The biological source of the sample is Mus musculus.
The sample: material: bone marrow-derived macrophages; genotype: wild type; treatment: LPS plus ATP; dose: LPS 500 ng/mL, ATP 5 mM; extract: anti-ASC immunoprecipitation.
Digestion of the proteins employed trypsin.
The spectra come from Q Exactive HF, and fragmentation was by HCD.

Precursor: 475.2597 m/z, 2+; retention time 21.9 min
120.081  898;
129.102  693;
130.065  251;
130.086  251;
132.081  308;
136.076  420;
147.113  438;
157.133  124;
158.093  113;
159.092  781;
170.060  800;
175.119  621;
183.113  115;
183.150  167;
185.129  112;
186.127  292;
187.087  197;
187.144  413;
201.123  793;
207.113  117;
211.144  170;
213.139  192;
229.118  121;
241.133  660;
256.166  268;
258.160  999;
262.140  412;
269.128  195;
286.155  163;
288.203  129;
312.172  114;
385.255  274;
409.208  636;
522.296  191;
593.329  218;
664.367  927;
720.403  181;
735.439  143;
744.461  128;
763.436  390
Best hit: WVAAIFDK
Certainty: almost certain
Molecular formula: C47H68N10O11; Cleavages seen: 7 of 7; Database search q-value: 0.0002; Protein: Interferon-induced very large GTPase 1 (Gvin1, Q80SU7); Location: 1471-1478; Measured neutral mass: 948.505 Da; Order taken from the database: none
Fragment annotation:
120.081,imm(F)
129.102,y1-H2O
130.086,y1-NH3
147.113,y1
157.133,int. AI-CO
159.092,imm(W)
185.129,int. AI
256.166,int. AAI
258.160,a2
262.140,y2
286.155,b2
409.208,y3
522.296,y4
593.329,y5
664.367,y6
763.436,y7